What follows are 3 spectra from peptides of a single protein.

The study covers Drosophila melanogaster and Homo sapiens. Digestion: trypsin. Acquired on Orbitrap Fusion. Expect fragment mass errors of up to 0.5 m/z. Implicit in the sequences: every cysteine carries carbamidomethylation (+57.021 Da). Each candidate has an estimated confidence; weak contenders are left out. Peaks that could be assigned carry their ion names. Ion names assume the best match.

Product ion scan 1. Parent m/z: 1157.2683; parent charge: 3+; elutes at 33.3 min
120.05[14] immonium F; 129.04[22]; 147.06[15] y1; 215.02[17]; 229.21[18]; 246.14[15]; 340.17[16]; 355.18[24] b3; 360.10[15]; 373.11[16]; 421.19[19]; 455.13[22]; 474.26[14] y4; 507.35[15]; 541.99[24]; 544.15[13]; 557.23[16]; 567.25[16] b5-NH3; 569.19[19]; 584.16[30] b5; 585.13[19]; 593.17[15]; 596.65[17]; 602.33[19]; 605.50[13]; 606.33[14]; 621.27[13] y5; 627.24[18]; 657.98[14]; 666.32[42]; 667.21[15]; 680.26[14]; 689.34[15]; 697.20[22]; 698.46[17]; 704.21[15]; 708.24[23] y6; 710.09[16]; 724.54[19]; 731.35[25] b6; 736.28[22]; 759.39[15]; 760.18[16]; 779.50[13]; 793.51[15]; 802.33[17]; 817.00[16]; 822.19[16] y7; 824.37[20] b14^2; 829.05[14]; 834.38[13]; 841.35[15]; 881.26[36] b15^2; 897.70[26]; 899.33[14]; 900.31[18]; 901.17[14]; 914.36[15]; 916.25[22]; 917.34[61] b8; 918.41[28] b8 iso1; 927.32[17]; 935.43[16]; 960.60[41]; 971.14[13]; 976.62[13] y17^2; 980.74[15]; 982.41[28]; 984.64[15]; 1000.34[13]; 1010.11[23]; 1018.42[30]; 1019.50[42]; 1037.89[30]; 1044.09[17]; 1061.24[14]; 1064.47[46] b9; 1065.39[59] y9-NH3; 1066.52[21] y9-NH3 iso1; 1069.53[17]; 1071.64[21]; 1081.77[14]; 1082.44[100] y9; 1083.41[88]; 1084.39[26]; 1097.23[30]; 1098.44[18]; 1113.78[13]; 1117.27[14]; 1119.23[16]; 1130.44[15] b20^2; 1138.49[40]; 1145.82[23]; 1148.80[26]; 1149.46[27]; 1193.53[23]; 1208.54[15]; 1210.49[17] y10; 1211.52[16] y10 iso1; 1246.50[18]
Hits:
  KLIQTFSVFPNQDEISDVVVQPYNSM[Oxidation]LTLK | 99%

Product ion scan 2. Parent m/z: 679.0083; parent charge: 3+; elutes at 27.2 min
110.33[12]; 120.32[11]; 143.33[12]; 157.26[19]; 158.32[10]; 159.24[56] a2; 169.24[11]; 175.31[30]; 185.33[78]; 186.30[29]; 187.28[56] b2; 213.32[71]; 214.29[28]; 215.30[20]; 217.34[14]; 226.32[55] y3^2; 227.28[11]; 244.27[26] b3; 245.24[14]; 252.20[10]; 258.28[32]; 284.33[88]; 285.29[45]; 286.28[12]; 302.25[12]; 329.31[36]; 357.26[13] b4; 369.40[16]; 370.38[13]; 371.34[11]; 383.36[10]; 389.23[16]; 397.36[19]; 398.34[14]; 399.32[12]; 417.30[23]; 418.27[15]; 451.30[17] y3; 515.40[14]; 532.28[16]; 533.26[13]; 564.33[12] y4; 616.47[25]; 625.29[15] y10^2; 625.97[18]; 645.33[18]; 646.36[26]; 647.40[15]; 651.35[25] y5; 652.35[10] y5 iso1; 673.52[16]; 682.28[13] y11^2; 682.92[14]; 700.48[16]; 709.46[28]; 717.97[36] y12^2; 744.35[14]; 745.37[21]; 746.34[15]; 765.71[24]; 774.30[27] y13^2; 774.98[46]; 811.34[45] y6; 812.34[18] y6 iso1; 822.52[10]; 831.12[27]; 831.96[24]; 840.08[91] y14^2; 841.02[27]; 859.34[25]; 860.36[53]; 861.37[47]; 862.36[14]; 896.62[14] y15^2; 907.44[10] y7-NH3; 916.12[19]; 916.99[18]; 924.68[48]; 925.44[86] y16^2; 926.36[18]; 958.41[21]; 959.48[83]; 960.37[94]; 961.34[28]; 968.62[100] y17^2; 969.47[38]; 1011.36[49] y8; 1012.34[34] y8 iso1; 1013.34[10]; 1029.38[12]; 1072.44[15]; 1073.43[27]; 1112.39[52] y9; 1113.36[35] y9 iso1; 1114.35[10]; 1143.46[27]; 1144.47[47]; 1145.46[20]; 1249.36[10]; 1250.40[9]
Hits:
  VSGLMLANHTSICSLFER | 99%

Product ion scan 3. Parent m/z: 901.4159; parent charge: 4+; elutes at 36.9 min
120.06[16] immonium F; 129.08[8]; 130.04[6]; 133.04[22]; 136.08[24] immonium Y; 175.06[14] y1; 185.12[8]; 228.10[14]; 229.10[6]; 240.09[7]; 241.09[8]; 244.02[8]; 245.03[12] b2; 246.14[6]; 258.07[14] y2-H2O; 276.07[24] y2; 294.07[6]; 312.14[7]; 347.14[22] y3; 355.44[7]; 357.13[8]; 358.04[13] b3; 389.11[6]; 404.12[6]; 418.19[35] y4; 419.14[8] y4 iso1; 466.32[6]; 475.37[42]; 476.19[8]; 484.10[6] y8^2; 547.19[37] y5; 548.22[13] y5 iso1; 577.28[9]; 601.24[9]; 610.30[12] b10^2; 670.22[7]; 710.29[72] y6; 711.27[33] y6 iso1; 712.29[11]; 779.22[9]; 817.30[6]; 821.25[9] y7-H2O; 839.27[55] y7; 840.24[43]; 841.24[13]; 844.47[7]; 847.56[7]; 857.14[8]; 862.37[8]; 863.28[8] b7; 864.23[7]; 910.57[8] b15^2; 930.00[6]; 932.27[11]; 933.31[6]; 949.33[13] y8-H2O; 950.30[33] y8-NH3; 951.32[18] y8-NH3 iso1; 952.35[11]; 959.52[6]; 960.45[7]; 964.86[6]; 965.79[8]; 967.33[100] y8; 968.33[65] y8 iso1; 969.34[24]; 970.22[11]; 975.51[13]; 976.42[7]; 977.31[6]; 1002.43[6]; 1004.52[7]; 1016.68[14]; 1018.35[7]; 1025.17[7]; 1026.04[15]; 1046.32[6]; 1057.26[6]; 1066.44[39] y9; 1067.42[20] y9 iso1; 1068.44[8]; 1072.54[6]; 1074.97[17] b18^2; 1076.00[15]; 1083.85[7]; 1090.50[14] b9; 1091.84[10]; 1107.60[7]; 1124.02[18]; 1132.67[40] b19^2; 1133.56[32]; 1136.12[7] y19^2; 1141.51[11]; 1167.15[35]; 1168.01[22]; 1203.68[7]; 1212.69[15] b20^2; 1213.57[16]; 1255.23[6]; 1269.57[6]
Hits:
  EDIFKDDLNELDESRETVDCLVQEYEAATR | 99%

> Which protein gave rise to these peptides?
Tubulin gamma-1 chain (gammaTub23C, P23257, Drosophila melanogaster).

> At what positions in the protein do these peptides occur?
KLIQTFSVFPNQDEISDVVVQPYNSMLTLK (164-193), VSGLMLANHTSICSLFER (378-395), EDIFKDDLNELDESRETVDCLVQEYEAATR (416-445).

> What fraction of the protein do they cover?
The sequence coverage is 78 of 475 residues, equal to 16%.